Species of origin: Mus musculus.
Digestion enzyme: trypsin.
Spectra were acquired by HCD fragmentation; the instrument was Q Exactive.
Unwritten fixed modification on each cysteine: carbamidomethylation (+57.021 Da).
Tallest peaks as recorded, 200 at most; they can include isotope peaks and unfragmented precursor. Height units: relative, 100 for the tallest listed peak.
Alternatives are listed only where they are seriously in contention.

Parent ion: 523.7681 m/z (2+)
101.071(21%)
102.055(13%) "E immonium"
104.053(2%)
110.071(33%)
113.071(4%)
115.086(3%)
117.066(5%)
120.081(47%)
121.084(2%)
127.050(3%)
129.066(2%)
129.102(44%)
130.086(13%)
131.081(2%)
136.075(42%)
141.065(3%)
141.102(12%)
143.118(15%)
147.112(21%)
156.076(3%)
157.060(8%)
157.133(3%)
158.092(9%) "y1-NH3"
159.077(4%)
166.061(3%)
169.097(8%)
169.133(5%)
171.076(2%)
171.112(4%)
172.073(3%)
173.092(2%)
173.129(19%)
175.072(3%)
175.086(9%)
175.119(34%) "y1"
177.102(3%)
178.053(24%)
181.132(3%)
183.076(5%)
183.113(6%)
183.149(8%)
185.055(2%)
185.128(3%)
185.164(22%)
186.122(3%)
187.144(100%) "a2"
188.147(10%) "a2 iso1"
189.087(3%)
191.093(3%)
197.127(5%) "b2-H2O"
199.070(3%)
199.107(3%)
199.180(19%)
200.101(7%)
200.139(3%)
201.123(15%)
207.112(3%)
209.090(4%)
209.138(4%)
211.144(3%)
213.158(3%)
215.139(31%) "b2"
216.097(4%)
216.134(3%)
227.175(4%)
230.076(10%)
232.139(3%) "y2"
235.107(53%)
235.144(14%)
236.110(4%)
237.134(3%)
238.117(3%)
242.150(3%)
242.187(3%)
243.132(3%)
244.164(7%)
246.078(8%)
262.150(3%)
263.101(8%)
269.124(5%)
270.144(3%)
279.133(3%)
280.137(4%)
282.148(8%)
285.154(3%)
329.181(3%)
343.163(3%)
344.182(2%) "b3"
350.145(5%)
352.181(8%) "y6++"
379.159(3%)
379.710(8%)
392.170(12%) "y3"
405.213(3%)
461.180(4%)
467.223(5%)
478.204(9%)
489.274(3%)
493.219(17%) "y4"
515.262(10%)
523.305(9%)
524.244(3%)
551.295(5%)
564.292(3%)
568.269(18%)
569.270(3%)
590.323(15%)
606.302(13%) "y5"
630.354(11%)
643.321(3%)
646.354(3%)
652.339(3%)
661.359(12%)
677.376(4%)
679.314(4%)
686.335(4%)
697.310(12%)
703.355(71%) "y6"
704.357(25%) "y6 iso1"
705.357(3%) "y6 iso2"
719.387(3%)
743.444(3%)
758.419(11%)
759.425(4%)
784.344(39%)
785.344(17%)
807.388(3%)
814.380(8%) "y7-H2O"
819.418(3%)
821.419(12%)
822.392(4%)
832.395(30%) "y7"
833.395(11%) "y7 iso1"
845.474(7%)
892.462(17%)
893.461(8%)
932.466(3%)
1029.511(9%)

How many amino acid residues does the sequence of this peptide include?
Peptide length = 9 residues.

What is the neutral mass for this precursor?
1045.522 Da, where the mass equals 2 times (m/z − 1.00728).

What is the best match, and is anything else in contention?
TIEPLTCGR
How sure: almost certain, 99%

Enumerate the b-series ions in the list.
b2 and b3.